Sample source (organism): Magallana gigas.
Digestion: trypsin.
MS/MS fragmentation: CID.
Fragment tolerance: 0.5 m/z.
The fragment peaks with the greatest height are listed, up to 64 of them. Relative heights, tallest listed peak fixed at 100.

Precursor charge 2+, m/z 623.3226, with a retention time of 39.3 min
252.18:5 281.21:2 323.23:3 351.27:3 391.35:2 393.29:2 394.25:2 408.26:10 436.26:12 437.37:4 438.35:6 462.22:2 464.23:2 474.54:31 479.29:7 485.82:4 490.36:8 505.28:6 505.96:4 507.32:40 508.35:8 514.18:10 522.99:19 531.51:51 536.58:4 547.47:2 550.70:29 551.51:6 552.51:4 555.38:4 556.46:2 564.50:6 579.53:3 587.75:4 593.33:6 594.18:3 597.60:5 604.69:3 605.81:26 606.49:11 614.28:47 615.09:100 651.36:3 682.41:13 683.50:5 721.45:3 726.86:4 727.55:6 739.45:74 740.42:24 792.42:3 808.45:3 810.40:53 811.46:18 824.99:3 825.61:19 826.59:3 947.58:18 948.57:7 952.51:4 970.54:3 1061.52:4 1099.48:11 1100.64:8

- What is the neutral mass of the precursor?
  Multiplying (m/z − 1.00728) by 2 gives a neutral mass of 1244.631 Da.

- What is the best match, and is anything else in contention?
  ALNHAGPFSGFK
Conf.: secure, 99%
Lower-ranked matches: none in contention

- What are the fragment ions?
  281.21 = b3-18, 351.27 = y3, 408.26 = a4, 436.26 = b4, 437.37 = b4 isotope, 438.35 = y4, 474.54 = y9^2, 479.29 = a5, 490.36 = b5-17, 507.32 = b5, 508.35 = b5 isotope, 531.51 = y10^2, 614.28 = precursor-18^2, 682.41 = y6, 683.50 = y6 isotope, 721.45 = y7-18, 739.45 = y7, 740.42 = y7 isotope, 792.42 = y8-18, 808.45 = b8, 810.40 = y8, 811.46 = y8 isotope, 947.58 = y9, 948.57 = y9 isotope, 952.51 = b10, 1061.52 = y10, 1099.48 = b11, 1100.64 = b11 isotope

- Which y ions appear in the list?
  y3, y4, y6, y7, y8, y9 and y10.

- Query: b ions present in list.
  b4, b5, b8, b10 and b11.